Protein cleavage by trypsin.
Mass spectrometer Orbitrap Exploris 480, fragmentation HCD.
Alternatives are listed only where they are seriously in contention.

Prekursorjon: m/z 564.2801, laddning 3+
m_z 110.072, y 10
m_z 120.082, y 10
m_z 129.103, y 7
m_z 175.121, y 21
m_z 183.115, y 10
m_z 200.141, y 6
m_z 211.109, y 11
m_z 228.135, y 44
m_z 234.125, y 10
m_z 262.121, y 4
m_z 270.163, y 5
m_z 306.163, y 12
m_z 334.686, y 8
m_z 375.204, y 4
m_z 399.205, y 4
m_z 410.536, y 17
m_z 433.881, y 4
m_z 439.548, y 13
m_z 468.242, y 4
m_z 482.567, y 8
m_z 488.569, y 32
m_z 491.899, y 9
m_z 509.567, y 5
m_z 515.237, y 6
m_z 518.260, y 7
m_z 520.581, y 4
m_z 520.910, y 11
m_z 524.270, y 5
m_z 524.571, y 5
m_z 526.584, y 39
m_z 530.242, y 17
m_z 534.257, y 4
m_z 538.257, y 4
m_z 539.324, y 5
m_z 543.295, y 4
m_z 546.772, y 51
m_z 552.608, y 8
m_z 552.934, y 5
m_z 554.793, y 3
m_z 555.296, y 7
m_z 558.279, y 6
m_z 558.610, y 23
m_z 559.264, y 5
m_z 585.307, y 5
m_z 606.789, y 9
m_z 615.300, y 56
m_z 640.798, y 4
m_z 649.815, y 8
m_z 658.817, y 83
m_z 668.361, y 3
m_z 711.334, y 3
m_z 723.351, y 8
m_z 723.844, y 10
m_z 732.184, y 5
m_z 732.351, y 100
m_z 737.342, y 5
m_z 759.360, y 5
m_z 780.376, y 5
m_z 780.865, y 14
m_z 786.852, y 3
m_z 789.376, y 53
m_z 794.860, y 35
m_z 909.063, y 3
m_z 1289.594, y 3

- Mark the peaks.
  732.351: y(12)++
658.817: y(11)++
615.300: y(10)++
789.376: y(13)++
546.772: y(9)++
228.135: b(2)+
526.584: y(13)+++
488.569: y(12)+++
558.610: parent-NH3+++
175.121: y(1)+
780.865: y(13)-NH3++
439.548: y(11)+++
211.109: b(2)-NH3+
110.072: immonium H
723.844: y(12)-NH3++
234.125: internal-NF-CO
120.082: immonium F
606.789: y(10)-NH3++
649.815: y(11)-H2O++
334.686: y(5)++
723.351: y(12)-H2O++
518.260: y(8)++
558.279: parent-H2O+++
200.141: a(2)+
270.163: y(4)++
539.324: y(4)+
780.376: y(6)-NH3+
375.204: b(3)+
262.121: internal-NF
399.205: y(6)++
538.257: y(9)-NH3++
668.361: y(5)+

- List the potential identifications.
  LNFSHGTHEEHARR
Est. probability: 0.99